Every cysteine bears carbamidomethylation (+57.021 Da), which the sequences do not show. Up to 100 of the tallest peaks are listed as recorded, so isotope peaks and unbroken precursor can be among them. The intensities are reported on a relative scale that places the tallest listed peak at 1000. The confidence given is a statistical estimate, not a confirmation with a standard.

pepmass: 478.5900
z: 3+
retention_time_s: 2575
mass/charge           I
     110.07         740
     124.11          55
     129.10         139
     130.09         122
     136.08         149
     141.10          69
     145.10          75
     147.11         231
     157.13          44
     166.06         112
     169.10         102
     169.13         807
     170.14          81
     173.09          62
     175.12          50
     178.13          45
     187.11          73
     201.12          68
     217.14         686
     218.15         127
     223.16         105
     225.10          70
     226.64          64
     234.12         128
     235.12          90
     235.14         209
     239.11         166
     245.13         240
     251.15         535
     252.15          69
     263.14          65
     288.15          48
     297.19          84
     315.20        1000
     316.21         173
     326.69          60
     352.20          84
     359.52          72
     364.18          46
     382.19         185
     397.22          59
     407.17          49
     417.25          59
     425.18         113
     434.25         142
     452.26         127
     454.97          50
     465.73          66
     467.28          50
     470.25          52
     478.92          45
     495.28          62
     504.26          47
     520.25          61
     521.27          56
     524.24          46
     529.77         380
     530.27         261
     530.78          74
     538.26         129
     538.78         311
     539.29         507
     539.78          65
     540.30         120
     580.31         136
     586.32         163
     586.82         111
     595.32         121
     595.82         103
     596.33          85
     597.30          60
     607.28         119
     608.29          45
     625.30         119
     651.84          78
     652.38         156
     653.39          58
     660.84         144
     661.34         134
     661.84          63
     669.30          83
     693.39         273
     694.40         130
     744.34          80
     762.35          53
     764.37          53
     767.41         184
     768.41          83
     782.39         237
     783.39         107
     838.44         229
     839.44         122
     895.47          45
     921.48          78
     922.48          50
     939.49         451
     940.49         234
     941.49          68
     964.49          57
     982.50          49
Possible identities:
- LMLHTADISHPAK	0.99
Calculated mass: 1432.7497 Da
Intensity explained: 75%
Protein: Dual specificity calcium/calmodulin-dependent 3',5'-cyclic nucleotide phosphodiesterase 1C (PDE1C, Q14123)
Location: 370-382
Protein's organism: Homo sapiens
Matched peaks: y(3) (315.20), imm(H) (110.07), a(2) (217.14), internal-LH (251.15), y(5) (539.29), y(9) (939.49), y(10)-H2O(2+) (529.77), y(10)(2+) (538.78), y(10)-H2O(2+) isotope (530.27), b(2) (245.13), b(7) (782.39), y(9) isotope (940.49), y(1) (147.11), y(8) (838.44), internal-MLH (382.19), y(7) (767.41), y(3) isotope (316.21), internal-HT (239.11), y(11)-H2O(2+) (586.32), y(6) (652.38), y(12)(2+) (660.84), y(4)-H2O (434.25), y(1)-H2O (129.10), y(12)(2+) isotope (661.34), y(4) (452.26), y(2) (218.15), y(8) isotope (839.44), y(1)-NH3 (130.09), y(11)(2+) (595.32), y(5) isotope (540.30), internal-HTAD (425.18), y(11)-H2O(2+) isotope (586.82), b(7) isotope (783.39), internal-LH-CO (223.16), y(11)(2+) isotope (595.82), internal-PA (169.10), internal-HP (235.12), y(11)(2+) 2nd isotope (596.33), internal-LHT (352.20), y(3)-H2O (297.19), y(7) isotope (768.41), y(12)-H2O(2+) (651.84), y(9)-H2O (921.48), internal-TA-CO (145.10), y(10)-H2O(2+) 2nd isotope (530.78), y(10)(3+) (359.52), internal-SH (225.10), internal-PA-CO (141.10), internal-LH isotope (252.15), y(2)-NH3 (201.12), y(9) 2nd isotope (941.49), y(4)(2+) (226.64), y(12)(2+) 2nd isotope (661.84), b(4) (495.28), internal-TA (173.09), y(6)(2+) (326.69), y(11)(3+) (397.22), y(6) isotope (653.39), b(9)-H2O (964.49), b(7)-H2O (764.37), y(9)(2+) (470.25), y(9)-H2O isotope (922.48), a(4) (467.28), b(9) (982.50), b(8) (895.47)

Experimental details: Organism: Homo sapiens. Precursor fragmentation: HCD.